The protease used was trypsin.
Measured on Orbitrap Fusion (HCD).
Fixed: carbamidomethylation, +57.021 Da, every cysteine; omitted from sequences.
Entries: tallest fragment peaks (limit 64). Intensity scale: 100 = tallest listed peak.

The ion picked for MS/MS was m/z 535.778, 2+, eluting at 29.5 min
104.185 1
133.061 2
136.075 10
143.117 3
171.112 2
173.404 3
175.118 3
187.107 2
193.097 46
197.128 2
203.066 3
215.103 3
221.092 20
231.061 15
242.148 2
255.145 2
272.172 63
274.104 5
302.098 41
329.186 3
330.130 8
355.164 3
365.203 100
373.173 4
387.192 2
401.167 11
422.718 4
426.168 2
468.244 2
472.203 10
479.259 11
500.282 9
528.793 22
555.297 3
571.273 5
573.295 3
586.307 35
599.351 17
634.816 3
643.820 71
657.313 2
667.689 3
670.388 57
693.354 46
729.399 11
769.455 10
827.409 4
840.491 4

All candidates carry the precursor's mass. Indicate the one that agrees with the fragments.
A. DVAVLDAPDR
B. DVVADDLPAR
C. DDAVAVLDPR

DDAVAVLDPR, option C. Matching b and y ions: 3 for A, 2 for B and 12 for C.

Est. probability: 99%
Peak labels:
175.12: y1+
272.17: y2+
500.28: y4+
599.35: y5+
670.39: y6+
769.46: y7+
840.49: y8+
231.06: b2+
302.10: b3+
401.17: b4+
472.20: b5+
571.27: b6+
255.15: y2-NH3+
203.07: a2+
274.10: a3+
373.17: a4+
242.15: internal-AVA